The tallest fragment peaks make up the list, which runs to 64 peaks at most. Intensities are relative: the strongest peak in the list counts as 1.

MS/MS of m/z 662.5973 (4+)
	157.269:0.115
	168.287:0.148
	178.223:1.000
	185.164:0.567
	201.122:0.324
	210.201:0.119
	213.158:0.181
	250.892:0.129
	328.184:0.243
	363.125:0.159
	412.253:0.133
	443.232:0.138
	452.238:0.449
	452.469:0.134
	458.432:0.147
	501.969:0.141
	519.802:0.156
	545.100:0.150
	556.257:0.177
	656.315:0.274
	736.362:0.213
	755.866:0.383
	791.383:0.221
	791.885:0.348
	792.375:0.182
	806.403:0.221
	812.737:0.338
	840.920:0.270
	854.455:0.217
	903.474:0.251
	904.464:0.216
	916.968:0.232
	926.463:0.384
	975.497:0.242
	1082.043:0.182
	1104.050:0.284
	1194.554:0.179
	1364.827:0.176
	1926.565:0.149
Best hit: LVDIGEAVGIVAAQSIGEPGTQLTMR with a sodium ion in place of a proton (+21.982 Da) (unlocalised) 40%
Observed mass: 2646.360 Da
Identified fragments: a2 185.16, internal SI 201.12, b2 213.16, b3 328.18, internal GE(na)PG 363.13, y8-H2O(2+) 443.23, y8(2+) 452.24, y10(2+) 556.26, y12(2+) 656.32, y14(2+) 755.87, y15(2+) 791.38, y15(2+) M+1 791.89, y7 806.40, y16(2+) 840.92, b9 854.46, y8 903.47, y18-H2O(2+) 916.97, y19(2+) 975.50, y22(2+) 1104.05

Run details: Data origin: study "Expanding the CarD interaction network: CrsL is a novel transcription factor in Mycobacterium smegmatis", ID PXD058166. Sample organism: Mycolicibacterium smegmatis. Sample conditions: material: cells; genotype: CarD-FLAG; treatment: anhydrotetracycline induction; dose: 1 ng/mL anhydrotetracycline; time: stationary phase (24 h); medium: Middlebrook 7H9 with 0.2% glycerol and 0.05% Tween 80; extract: anti-FLAG immunoprecipitation eluate. The sample was digested using trypsin. The instrument was Orbitrap Fusion Lumos, and the fragmentation method was HCD.